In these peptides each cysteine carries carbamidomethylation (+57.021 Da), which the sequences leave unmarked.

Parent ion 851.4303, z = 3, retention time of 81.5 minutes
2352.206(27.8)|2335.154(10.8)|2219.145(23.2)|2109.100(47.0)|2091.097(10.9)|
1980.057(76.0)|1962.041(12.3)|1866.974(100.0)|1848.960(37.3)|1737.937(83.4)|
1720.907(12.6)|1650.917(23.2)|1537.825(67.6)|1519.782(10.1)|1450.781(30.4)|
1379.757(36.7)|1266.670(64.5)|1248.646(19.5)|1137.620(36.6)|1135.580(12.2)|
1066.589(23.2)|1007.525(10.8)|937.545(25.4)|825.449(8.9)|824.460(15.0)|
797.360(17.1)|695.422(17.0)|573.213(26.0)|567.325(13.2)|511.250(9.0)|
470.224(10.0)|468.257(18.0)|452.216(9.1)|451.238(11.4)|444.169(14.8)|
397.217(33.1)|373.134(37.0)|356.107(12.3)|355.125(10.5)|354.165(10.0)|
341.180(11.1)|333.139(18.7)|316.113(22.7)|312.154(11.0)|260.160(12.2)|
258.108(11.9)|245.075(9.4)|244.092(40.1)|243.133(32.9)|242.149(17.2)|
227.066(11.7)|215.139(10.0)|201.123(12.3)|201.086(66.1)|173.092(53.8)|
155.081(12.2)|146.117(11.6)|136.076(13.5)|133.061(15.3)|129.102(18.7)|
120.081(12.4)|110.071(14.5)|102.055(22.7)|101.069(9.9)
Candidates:
1. AEDQELESLSAIEAELEKVAHQL, probability 0.99
Mods: none; Precursor error: +1.5 ppm; Matched intensity: 84%; Bond coverage: 20 of 22; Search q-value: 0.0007; Taxon: Mus musculus; Observed mass: 2551.269 Da; Residues the ladder does not order: A1-E2, Q22-L23
Peaks accounted for:
  101.069 immonium Q
  102.055 immonium E
  110.071 immonium H
  173.092 a2
  201.086 b2
  201.123 SL internal
  227.066 ED-H2O internal
  242.149 y2-H2O
  243.133 y2-NH3
  244.092 DQ internal
  245.075 ED internal
  258.108 QE internal
  260.160 y2
  316.113 b3
  355.125 EDQ-H2O internal
  373.134 EDQ internal
  397.217 y3
  444.169 b4
  468.257 y4
  567.325 y5
  573.213 b5
  695.422 y6
  824.460 y7
  937.545 y8
  1066.589 y9
  1137.620 y10
  1248.646 y11-H2O
  1266.670 y11
  1379.757 y12
  1450.781 y13
  1519.782 y14-H2O
  1537.825 y14
  1650.917 y15
  1720.907 y16-NH3
  1737.937 y16
  1848.960 y17-H2O
  1866.974 y17
  1962.041 y18-H2O
  1980.057 y18
  2091.097 y19-H2O
  2109.100 y19
  2219.145 y20-H2O
  2335.154 y21-NH3
  2352.206 y21

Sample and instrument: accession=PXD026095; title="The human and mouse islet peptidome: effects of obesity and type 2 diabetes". The study's record names Homo sapiens and Mus musculus. Proteolytic digestion was not part of the sample preparation. Acquisition instrument: Q Exactive.